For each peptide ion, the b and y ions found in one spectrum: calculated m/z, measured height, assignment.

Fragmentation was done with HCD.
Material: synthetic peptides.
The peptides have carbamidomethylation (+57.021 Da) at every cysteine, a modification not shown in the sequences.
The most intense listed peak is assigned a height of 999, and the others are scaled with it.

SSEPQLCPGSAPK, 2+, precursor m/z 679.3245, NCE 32
1. (527.771, 999) y10^2
2. (556.309, 450) y6
3. (829.424, 300) y8
4. (1054.535, 300) y10
5. (716.340, 280) y7
6. (244.166, 260) y2
7. (957.482, 80) y9
8. (175.071, 60) b2
9. (315.203, 60) y3
10. (147.113, 40) y1
11. (479.245, 30) y9^2
12. (304.114, 20) b3
13. (402.235, 20) y4
14. (459.256, 20) y5
15. (529.225, 20) b5
16. (642.309, 20) b6
17. (802.340, 20) b7

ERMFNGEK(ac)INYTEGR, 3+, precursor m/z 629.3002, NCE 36
1. (739.337, 999) y6
2. (864.367, 579) b7
3. (852.421, 450) y7
4. (625.294, 430) y5
5. (462.231, 330) y4
6. (1034.472, 320) b8
7. (232.140, 290) y2
8. (175.119, 130) y1
9. (678.303, 130) b5
10. (735.324, 100) b6
11. (286.151, 50) b2
12. (361.183, 50) y3
13. (564.260, 50) b4
14. (1022.527, 50) y8
15. (417.191, 40) b3

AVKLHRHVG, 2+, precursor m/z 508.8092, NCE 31
1. (423.756, 999) y7^2
2. (605.327, 679) y5
3. (718.411, 559) y6
4. (471.293, 440) b8^2
5. (846.506, 270) y7
6. (421.759, 230) b7^2
7. (468.268, 170) y4
8. (473.291, 170) y8^2
9. (412.292, 150) b4
10. (171.113, 90) b2
11. (705.452, 80) b6
12. (299.208, 70) b3
13. (312.167, 70) y3
14. (359.709, 70) y6^2
15. (549.351, 60) b5

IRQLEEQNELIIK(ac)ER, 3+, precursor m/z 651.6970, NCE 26
1. (587.351, 999) y4
2. (700.435, 839) y5
3. (570.786, 579) b9^2
4. (813.519, 500) y6
5. (474.267, 360) y3
6. (1140.564, 280) b9
7. (897.479, 230) b7
8. (640.378, 200) b5
9. (769.420, 170) b6
10. (506.265, 160) b8^2
11. (627.328, 160) b10^2
12. (1253.648, 150) b10
13. (511.335, 110) b4
14. (942.562, 110) y7
15. (294.179, 100) y4^2
16. (1056.605, 100) y8
17. (304.162, 80) y2
18. (1011.522, 80) b8
19. (350.721, 70) y5^2
20. (175.119, 50) y1
21. (449.243, 50) b7^2
22. (385.214, 40) b6^2
23. (1366.733, 40) b11
24. (270.192, 30) b2
25. (683.870, 30) b11^2
26. (398.251, 20) b3
27. (407.263, 20) y6^2

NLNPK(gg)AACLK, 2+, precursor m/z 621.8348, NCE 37
1. (901.492, 999) y7
2. (451.250, 789) y7^2
3. (228.134, 529) b2
4. (562.302, 420) y5
5. (1015.535, 260) y8
6. (491.265, 250) y4
7. (420.228, 160) y3
8. (804.440, 160) y6
9. (342.177, 140) b3
10. (147.113, 130) y1
11. (260.197, 100) y2
12. (508.271, 50) y8^2
13. (402.723, 20) y6^2

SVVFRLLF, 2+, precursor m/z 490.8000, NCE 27
1. (794.492, 999) y6
2. (695.424, 400) y5
3. (187.108, 350) b2
4. (166.086, 140) y1
5. (815.514, 130) b7
6. (702.430, 80) b6
7. (548.355, 70) y4
8. (397.750, 60) y6^2
9. (279.170, 40) y2
10. (286.176, 40) b3
11. (589.346, 30) b5
12. (351.719, 10) b6^2

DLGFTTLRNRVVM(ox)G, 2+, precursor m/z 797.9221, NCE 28
1. (740.409, 999) y13^2
2. (223.075, 94) y2
3. (286.140, 62) b3
4. (587.820, 62) b10^2
5. (760.406, 62) b13^2
6. (686.888, 31) b12^2

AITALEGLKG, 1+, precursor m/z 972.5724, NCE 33
1. (656.361, 999) b7
2. (503.282, 450) y5
3. (357.213, 420) b4
4. (374.240, 410) y4
5. (286.176, 380) b3
6. (470.297, 320) b5
7. (769.445, 280) b8
8. (204.134, 220) y2
9. (599.340, 180) b6
10. (788.451, 150) y8
11. (616.366, 140) y6

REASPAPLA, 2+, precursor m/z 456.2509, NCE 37
1. (612.310, 999) b6
2. (300.192, 120) y3
3. (444.220, 120) b4
4. (203.139, 40) y2
5. (541.273, 40) b5
6. (271.140, 30) b5^2
7. (355.185, 10) b7^2

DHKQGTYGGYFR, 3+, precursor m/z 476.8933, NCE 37
1. (599.294, 999) y5
2. (253.093, 330) b2
3. (175.119, 310) y1
4. (762.357, 280) y6
5. (542.272, 260) y4
6. (322.187, 180) y2
7. (485.251, 110) y3
8. (381.188, 60) b3
9. (920.426, 50) y8
10. (509.247, 40) b4
11. (566.268, 30) b5
12. (863.405, 30) y7
13. (588.793, 20) y10^2
14. (667.316, 20) b6
15. (1048.485, 20) y9
16. (243.129, 10) y3^2

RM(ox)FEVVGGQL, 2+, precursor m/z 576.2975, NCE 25
1. (778.392, 999) b6
2. (679.323, 450) b5
3. (892.435, 300) b8
4. (835.413, 280) b7
5. (1020.493, 200) b9
6. (418.210, 160) b7^2
7. (446.721, 140) b8^2
8. (374.203, 120) y4
9. (260.160, 100) y2
10. (510.750, 100) b9^2
11. (580.255, 90) b4
12. (132.102, 80) y1
13. (473.272, 80) y5
14. (389.699, 60) b6^2
15. (317.182, 30) y3

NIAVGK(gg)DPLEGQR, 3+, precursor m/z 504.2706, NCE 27
1. (642.339, 999) y11^2
2. (699.378, 869) y6
3. (557.286, 819) y9^2
4. (228.134, 549) b2
5. (606.820, 470) y10^2
6. (814.405, 430) y7
7. (489.242, 320) y4
8. (299.171, 290) b3
9. (360.199, 270) y3
10. (528.775, 190) y8^2
11. (350.193, 140) y6^2
12. (1113.565, 130) y9
13. (602.326, 70) y5
14. (175.119, 60) y1
15. (398.240, 30) b4
16. (698.881, 30) y12^2
17. (303.178, 20) y2
18. (812.426, 20) b7
19. (1056.543, 20) y8
20. (407.706, 10) y7^2